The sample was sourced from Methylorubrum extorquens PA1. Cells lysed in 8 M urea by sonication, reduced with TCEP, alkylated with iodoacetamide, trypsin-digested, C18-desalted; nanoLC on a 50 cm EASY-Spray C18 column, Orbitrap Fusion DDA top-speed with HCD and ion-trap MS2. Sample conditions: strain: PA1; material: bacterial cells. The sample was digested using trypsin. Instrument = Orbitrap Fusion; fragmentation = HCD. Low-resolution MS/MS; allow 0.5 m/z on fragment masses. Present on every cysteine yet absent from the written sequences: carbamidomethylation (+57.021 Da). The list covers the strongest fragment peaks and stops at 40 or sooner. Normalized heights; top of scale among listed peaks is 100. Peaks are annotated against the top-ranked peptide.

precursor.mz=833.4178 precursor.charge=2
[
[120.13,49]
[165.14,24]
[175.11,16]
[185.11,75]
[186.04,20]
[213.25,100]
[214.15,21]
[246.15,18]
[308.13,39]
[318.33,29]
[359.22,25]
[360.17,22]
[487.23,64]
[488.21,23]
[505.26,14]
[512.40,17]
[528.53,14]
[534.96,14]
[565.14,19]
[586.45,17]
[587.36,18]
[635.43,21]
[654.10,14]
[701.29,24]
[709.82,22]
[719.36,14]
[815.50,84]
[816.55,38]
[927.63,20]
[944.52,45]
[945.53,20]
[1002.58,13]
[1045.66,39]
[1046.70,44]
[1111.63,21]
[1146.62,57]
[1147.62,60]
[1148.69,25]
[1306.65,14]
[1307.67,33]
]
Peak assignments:
175.11  y1
246.15  y2
359.22  y3
487.23  y5
586.45  y6
701.29  y7
815.50  y8
944.52  y9
1045.66  y10
1146.62  y11
1306.65  y12
654.10  y12++
213.25  b2
1307.67  b12
927.63  y9-NH3
185.11  a2
120.13  imm F
488.21  y5 isotope
816.55  y8 isotope
945.53  y9 isotope
Leading candidate: VLFCTTENDVGAIAR
Conf.: near certain, 99%
Calculated monoisotopic mass: 1664.8192 Da
Mass error: +1.1 ppm
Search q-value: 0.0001
Order not fixed by the main ion series: V1-L2, G11-A12